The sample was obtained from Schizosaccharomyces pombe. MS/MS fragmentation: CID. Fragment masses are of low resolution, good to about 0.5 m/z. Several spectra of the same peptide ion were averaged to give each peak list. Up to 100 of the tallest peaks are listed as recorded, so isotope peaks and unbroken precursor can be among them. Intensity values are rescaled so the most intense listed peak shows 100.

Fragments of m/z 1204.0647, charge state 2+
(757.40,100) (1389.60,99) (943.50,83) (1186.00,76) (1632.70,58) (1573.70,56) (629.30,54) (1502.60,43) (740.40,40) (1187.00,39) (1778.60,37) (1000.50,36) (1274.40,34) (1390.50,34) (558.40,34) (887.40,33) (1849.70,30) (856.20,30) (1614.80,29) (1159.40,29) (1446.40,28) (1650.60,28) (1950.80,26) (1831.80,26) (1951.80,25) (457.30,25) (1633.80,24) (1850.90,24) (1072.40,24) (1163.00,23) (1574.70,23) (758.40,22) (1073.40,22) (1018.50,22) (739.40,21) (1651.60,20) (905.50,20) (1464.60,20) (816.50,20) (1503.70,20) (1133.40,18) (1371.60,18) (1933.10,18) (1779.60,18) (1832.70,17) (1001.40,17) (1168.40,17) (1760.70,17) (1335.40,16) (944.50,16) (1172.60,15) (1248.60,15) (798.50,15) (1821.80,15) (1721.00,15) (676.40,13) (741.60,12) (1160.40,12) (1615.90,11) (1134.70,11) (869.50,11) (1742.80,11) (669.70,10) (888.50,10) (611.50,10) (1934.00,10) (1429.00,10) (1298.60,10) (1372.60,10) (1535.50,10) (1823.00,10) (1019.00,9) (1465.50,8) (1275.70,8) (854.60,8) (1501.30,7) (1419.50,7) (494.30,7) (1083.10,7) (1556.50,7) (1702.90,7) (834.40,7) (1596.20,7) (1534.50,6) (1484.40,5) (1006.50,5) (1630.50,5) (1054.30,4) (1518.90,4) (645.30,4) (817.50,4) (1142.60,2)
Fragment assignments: 558.40 is y4; 629.30 is y5 +A; 757.40 is y6 +Q; 856.20 is y7 +V; 943.50 is y8 +S; 1072.40 is y9 +E; 1159.40 is y10 +S; 1274.40 is y11 +D; 1389.60 is y12 +D; 1502.60 is y13 +L; 1573.70 is y14 +A; 1821.80 is y16 +TF; 1083.10 is y19++ +TLE; 834.40 is b7; 905.50 is b8 +A; 1018.50 is b9 +L; 1133.40 is b10 +D; 1248.60 is b11 +D; 1335.40 is b12 +S; 1464.60 is b13 +E; 1650.60 is b15 +SV; 1778.60 is b16 +Q; 1849.70 is b17 +A; 1054.30 is y9-H2O; 1142.60 is y10-NH3; 1371.60 is y12-H2O; 1484.40 is y13-H2O; 1556.50 is y14-NH3; 816.50 is b7-H2O; 887.40 is b8-H2O; 1000.50 is b9-H2O; 1632.70 is b15-H2O; 1760.70 is b16-H2O; 1831.80 is b17-H2O; 457.30 is b4 or y3; 1950.80 is y17 or b18; 758.40 is y6 isotope; 817.50 is b7-H2O isotope; 888.50 is b8-H2O isotope; 944.50 is y8 isotope; 1001.40 is b9-H2O isotope; 1160.40 is y10 isotope; 1372.60 is y12-H2O isotope; 1390.50 is y12 isotope; 1465.50 is b13 isotope; 1503.70 is y13 isotope; 1574.70 is y14 isotope; 1633.80 is b15-H2O isotope; 1651.60 is b15 isotope; 1779.60 is b16 isotope; 1823.00 is y16 isotope; 1832.70 is b17-H2O isotope
Ranking:
* EITLETFALDDSESVQATM[Oxidation]YK, 99%
Modifications: oxidation on M19
Elemental formula: C104H163N23O40S
Theoretical neutral mass: 2406.1148 Da
Cleavages seen: 13 of 20
Protein match: Uricase (SPCC1223.09, O74409)
Protein positions: 215-235
Order taken from the database: E1-I2, T3-E5, T6-F7, T18-K21